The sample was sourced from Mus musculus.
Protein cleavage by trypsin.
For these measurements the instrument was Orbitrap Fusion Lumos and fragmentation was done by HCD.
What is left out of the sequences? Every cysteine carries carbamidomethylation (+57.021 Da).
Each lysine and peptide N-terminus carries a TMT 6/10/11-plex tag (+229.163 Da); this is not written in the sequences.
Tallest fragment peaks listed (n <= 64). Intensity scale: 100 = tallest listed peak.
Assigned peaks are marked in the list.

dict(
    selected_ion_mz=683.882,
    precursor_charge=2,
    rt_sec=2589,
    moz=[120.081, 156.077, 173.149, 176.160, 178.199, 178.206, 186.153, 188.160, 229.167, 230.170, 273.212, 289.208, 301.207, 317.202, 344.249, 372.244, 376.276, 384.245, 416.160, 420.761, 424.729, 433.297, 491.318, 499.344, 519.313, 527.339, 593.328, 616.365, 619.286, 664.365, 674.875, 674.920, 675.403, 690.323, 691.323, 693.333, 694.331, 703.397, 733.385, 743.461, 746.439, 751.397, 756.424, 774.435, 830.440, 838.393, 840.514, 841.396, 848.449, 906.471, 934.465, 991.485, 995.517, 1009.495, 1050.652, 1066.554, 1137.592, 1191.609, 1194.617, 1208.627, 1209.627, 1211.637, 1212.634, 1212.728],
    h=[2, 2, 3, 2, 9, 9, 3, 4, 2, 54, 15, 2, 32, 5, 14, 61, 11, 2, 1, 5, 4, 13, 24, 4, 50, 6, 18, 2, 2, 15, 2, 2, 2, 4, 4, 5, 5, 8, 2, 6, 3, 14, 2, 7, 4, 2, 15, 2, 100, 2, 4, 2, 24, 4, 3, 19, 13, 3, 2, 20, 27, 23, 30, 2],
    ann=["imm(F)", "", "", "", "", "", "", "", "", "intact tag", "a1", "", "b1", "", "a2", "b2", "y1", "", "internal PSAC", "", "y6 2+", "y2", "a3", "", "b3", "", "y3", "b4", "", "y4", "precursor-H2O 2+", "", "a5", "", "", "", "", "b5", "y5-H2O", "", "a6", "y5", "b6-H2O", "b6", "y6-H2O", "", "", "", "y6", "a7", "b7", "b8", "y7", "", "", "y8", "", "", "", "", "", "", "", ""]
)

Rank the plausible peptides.
AAFPSACGK (99%)

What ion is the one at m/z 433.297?
Identity of m/z 433.297: y2 - the last 2 residues (GK), charge 1+.

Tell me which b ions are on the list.
b1, b2, b3, b4, b5, b6, b7 and b8.

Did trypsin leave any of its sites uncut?
Missed sites: 0.